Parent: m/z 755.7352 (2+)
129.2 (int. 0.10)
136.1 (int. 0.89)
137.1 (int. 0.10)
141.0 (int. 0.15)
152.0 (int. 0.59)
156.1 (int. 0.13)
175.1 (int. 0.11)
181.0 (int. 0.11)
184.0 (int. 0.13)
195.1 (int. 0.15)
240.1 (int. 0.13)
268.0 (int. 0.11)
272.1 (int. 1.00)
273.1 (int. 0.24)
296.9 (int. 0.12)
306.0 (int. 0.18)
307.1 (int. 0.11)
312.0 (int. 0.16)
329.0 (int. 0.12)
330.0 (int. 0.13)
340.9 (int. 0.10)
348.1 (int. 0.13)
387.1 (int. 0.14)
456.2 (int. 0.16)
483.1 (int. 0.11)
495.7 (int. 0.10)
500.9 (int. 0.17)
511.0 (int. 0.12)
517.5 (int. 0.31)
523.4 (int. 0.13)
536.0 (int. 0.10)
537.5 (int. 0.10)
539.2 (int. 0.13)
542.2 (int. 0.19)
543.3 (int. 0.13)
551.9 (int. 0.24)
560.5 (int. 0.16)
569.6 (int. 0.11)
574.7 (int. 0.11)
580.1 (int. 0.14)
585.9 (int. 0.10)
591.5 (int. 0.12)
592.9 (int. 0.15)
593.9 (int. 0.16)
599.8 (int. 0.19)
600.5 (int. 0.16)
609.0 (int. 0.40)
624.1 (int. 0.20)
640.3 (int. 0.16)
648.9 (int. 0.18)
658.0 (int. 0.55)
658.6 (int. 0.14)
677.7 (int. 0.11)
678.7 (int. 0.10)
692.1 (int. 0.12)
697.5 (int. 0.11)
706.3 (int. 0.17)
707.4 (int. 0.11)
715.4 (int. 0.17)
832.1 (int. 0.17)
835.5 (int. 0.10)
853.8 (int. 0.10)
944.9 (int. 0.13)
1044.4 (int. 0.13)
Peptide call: GGS[Phospho]S[Phospho]EELHDS[Phospho]PR
Probability: 99%
Modifications: phosphorylation on S3, phosphorylation on S4 and phosphorylation on S10
Precursor error: -1.1 ppm
Explained intensity: 18%
Cleavages seen: 2 of 11
Protein: Hepatoma-derived growth factor-related protein 2 (Hdgfl2, Q3UMU9)
Residues: 626-637
Taxon: Mus musculus
Explained peaks:
129.2 (int. 0.10) "?"
136.1 (int. 0.89) "?"
137.1 (int. 0.10) "?"
141.0 (int. 0.15) "?"
152.0 (int. 0.59) "?"
156.1 (int. 0.13) "?"
175.1 (int. 0.11) "y1"
181.0 (int. 0.11) "?"
184.0 (int. 0.13) "b3-H3PO4"
195.1 (int. 0.15) "?"
240.1 (int. 0.13) "?"
268.0 (int. 0.11) "?"
272.1 (int. 1.00) "y2"
273.1 (int. 0.24) "?"
296.9 (int. 0.12) "?"
306.0 (int. 0.18) "?"
307.1 (int. 0.11) "?"
312.0 (int. 0.16) "?"
329.0 (int. 0.12) "?"
330.0 (int. 0.13) "?"
340.9 (int. 0.10) "?"
348.1 (int. 0.13) "?"
387.1 (int. 0.14) "?"
456.2 (int. 0.16) "y4-H3PO4"
483.1 (int. 0.11) "?"
495.7 (int. 0.10) "?"
500.9 (int. 0.17) "?"
511.0 (int. 0.12) "?"
517.5 (int. 0.31) "?"
523.4 (int. 0.13) "?"
536.0 (int. 0.10) "?"
537.5 (int. 0.10) "?"
539.2 (int. 0.13) "?"
542.2 (int. 0.19) "?"
543.3 (int. 0.13) "?"
551.9 (int. 0.24) "?"
560.5 (int. 0.16) "?"
569.6 (int. 0.11) "?"
574.7 (int. 0.11) "?"
580.1 (int. 0.14) "?"
585.9 (int. 0.10) "?"
591.5 (int. 0.12) "?"
592.9 (int. 0.15) "?"
593.9 (int. 0.16) "?"
599.8 (int. 0.19) "?"
600.5 (int. 0.16) "?"
609.0 (int. 0.40) "b6-H3PO4"
624.1 (int. 0.20) "?"
640.3 (int. 0.16) "?"
648.9 (int. 0.18) "?"
658.0 (int. 0.55) "?"
658.6 (int. 0.14) "?"
677.7 (int. 0.11) "?"
678.7 (int. 0.10) "?"
692.1 (int. 0.12) "?"
697.5 (int. 0.11) "?"
706.3 (int. 0.17) "y6-H3PO4"
707.4 (int. 0.11) "?"
715.4 (int. 0.17) "?"
832.1 (int. 0.17) "?"
835.5 (int. 0.10) "y7-H3PO4"
853.8 (int. 0.10) "?"
944.9 (int. 0.13) "?"
1044.4 (int. 0.13) "?"

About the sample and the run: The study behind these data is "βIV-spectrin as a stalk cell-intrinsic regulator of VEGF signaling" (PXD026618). Sample source (organism): Mus musculus. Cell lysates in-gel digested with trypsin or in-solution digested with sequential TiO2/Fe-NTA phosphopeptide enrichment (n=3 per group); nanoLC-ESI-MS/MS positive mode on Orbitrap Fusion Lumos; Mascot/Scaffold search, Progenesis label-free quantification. Recorded on Orbitrap Fusion Lumos. Expect fragment mass errors of up to 0.5 m/z.